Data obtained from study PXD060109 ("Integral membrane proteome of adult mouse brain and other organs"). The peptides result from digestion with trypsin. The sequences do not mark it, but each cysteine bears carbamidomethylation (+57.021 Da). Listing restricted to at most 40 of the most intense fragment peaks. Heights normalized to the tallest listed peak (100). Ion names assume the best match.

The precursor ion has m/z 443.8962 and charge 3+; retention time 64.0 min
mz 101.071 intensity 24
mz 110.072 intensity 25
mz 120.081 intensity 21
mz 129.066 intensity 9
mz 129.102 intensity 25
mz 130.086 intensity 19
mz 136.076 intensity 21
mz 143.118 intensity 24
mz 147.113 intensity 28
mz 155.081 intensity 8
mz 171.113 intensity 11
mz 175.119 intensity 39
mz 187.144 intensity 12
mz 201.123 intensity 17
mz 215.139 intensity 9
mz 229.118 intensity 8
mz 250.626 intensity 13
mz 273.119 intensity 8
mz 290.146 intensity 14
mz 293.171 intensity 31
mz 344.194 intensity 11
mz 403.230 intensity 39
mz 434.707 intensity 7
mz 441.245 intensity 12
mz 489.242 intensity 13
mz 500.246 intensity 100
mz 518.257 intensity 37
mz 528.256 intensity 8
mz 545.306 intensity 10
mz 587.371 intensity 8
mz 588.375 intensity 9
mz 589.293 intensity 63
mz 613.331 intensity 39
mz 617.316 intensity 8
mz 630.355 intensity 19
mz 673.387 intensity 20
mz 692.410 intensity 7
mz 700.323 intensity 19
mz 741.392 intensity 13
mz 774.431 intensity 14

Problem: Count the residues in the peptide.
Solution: 11 residues long.

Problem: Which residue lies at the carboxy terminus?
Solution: Residue: arginine (R).

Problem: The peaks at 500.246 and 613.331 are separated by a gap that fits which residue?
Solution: The distance between the peaks is 113.085, which fits the residue mass of leucine or isoleucine (L/I), 113.084.

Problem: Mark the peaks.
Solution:
y1 +R	175.119
y2 +D	290.146
y3 +L	403.230
y4 +D	518.257
y5 +A	589.293
b4	500.246
b4^2	250.626
b5 +L	613.331
b6 +Q	741.392
y2-NH3	273.119
y6-NH3	700.323
DL-CO internal	201.123
DL internal	229.118
immonium Q	101.071

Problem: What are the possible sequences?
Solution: IRDDLQADLDR [very high, 99%]

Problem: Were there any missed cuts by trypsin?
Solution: The chain stayed uncut after R2, which makes 1.

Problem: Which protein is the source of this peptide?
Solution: Butyrophilin-like protein 1 (Btnl1, Q7TST0), residues 305 to 315.

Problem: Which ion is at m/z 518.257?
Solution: m/z 518.257 corresponds to y4, i.e. the last 4 residues (DLDR), charge 1+.